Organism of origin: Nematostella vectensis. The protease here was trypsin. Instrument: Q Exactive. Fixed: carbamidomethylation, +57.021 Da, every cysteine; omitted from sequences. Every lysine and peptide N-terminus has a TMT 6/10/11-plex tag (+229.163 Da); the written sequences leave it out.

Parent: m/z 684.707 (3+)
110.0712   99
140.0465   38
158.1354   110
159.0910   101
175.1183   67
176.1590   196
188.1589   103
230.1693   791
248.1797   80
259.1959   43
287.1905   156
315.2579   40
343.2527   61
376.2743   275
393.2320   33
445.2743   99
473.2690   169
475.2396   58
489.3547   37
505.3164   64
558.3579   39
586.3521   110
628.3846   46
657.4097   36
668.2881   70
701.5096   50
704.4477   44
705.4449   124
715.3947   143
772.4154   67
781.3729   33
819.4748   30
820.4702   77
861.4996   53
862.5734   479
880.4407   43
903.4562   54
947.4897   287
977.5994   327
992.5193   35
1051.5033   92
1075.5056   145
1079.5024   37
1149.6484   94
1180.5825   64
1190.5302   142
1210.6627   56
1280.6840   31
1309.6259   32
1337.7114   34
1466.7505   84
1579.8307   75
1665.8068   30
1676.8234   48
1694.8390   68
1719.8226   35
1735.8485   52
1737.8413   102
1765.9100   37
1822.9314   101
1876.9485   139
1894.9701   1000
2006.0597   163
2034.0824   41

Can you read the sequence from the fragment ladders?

Charge 3+ and m/z 684.707 put the neutral mass of the precursor at 2051.099 Da.

Starting from water plus a proton (19.018), the y series reads from the C-terminus:
y1 376.2743: +357.2565 = K(+229.16)
y2 505.3164: +129.0421 = E
y3 862.5734: +357.2570 = K(+229.16)
y4 977.5994: +115.0260 = D
y6 1149.6484: +172.0490 = maybe D + G; order not shown
y7 1280.6840: +131.0356 = M
y8 1337.7114: +57.0274 = G
y9 1466.7505: +129.0391 = E
y10 1579.8307: +113.0802 = L/I
y11 1765.9100: +186.0793 = W
The whole peptide (MH+) lies 286.20 above the last y ion, matching G with the terminal +229.16

Beginning at a proton (1.007), read the b ions from the N-terminus:
b1 287.1905: +286.1832 = G with the terminal +229.16
b2 473.2690: +186.0785 = W
b3 586.3521: +113.0831 = L/I
b4 715.3947: +129.0426 = E
b5 772.4154: +57.0207 = G
b6 903.4562: +131.0408 = M
b8 1075.5056: +172.0494 = maybe D + G; order not shown
b9 1190.5302: +115.0246 = D
b11 1676.8234: +486.2932 = maybe E + K(+229.16); order not shown
Remaining mass between the last b ion and MH+ - H2O: 357.27 = K(+229.16)

Result: GWLEGM[172.0494]DKEK, incomplete where a mass is shown. Each L may be isoleucine.

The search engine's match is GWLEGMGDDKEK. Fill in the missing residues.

- GD: calculated 172.048, observed 172.0494
Peptide mass: 2051.097 Da (calculated).

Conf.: 99%
Annotation:
* 376.2743 = y(1)
* 505.3164 = y(2)
* 862.5734 = y(3)
* 977.5994 = y(4)
* 1149.6484 = y(6)
* 1280.6840 = y(7)
* 1337.7114 = y(8)
* 1466.7505 = y(9)
* 1579.8307 = y(10)
* 1765.9100 = y(11)
* 287.1905 = b(1)
* 473.2690 = b(2)
* 586.3521 = b(3)
* 715.3947 = b(4)
* 772.4154 = b(5)
* 903.4562 = b(6)
* 1075.5056 = b(8)
* 1190.5302 = b(9)
* 1676.8234 = b(11)
* 259.1959 = a(1)
* 445.2743 = a(2)
* 558.3579 = a(3)
* 159.0910 = W immonium
* 230.1693 = whole tag